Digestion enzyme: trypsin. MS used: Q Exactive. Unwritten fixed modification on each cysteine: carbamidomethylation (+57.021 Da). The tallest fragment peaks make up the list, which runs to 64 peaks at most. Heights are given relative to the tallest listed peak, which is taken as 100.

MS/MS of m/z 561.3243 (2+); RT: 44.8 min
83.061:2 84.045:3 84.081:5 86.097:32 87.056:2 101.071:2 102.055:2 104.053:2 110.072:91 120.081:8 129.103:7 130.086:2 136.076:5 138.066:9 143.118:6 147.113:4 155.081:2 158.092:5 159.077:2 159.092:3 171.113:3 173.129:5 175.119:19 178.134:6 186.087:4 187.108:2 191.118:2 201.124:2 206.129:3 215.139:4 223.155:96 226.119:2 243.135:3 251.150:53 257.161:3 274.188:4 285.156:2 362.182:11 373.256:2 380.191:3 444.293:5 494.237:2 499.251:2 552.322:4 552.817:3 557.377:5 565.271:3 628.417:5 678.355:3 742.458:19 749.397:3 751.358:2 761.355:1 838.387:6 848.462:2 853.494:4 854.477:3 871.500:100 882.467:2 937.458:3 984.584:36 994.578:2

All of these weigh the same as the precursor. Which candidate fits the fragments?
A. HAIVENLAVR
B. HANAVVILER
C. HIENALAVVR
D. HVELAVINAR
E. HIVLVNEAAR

HIENALAVVR, choice C. The b and y ion matches total 4 for A, 2 for B, 16 for C, 2 for D and 4 for E.

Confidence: very strong, 99%
Marked peaks: 84.045 [imm. E-18], 86.097 [imm. L/I], 87.056 [imm. N], 102.055 [imm. E], 110.072 [imm. H], 143.118 [internal AV-28], 158.092 [y1-17], 171.113 [internal AV], 175.119 [y1], 215.139 [internal IE-28], 223.155 [a2], 243.135 [internal IE], 251.150 [b2], 257.161 [y2-17], 274.188 [y2], 362.182 [b3-18], 373.256 [y3], 380.191 [b3], 444.293 [y4], 494.237 [b4], 552.322 [precursor-18^2+], 552.817 [precursor-17^2+], 557.377 [y5], 565.271 [b5], 628.417 [y6], 678.355 [b6], 742.458 [y7], 749.397 [b7], 848.462 [b8], 853.494 [y8-18], 854.477 [y8-17], 871.500 [y8], 984.584 [y9]
Probably mixed in: NAVSTGTMWR, charge 2, m/z 561.77; its peaks: 186.087 [b2], 285.156 [b3], 751.358 [y6], 838.387 [y7], 937.458 [y8]